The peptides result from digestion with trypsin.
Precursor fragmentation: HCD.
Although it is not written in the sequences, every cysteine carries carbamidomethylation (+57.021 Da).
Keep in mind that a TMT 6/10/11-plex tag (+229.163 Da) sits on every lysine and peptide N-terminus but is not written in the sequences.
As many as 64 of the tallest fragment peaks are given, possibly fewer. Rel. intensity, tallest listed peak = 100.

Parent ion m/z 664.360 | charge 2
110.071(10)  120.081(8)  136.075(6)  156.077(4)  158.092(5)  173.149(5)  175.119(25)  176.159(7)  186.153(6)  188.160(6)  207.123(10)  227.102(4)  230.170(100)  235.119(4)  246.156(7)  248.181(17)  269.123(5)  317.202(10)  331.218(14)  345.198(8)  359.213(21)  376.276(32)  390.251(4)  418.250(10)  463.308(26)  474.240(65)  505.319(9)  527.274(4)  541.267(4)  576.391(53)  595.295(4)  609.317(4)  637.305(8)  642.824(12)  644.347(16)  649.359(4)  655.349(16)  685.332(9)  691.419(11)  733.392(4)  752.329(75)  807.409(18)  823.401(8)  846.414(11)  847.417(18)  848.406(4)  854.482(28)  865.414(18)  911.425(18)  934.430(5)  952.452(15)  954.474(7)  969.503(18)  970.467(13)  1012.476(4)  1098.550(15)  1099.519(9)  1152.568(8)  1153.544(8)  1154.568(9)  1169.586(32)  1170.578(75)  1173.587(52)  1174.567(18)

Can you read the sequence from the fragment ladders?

Precursor (2+) at m/z 664.360: neutral mass 1326.705 Da.

Here is the y series, read from the C-terminus and starting from water plus a proton (19.018):
y1 376.276: +357.258 = K(+229.16)
y2 463.308: +87.032 = S
y3 576.391: +113.083 = L/I
y4 691.419: +115.028 = D
y5 854.482: +163.063 = Y
y6 969.503: +115.021 = D
From the last y ion up to MH+: 358.21 = E with the terminal +229.16

b ladder, starting at 1.007 for a proton, read from the N-terminus:
b1 359.213: +358.206 = E with the terminal +229.16
b2 474.240: +115.027 = D
b3 637.305: +163.065 = Y
b4 752.329: +115.024 = D
b5 865.414: +113.085 = L/I
b6 952.452: +87.038 = S
Last b ion to MH+ minus water: 357.25 = K(+229.16)

The peptide that matches is EDYDLSK, with a calculated mass of 1326.707 Da. Note that the steps do not separate L from I.

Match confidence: firm, 99%
Peak annotations: 376.276 (y1), 463.308 (y2), 576.391 (y3), 691.419 (y4), 854.482 (y5), 969.503 (y6), 359.213 (b1), 474.240 (b2), 637.305 (b3), 752.329 (b4), 865.414 (b5), 952.452 (b6), 934.430 (b6-H2O), 331.218 (a1), 655.349 (precursor-H2O^2+), 136.075 (imm. Y), 230.170 (whole tag)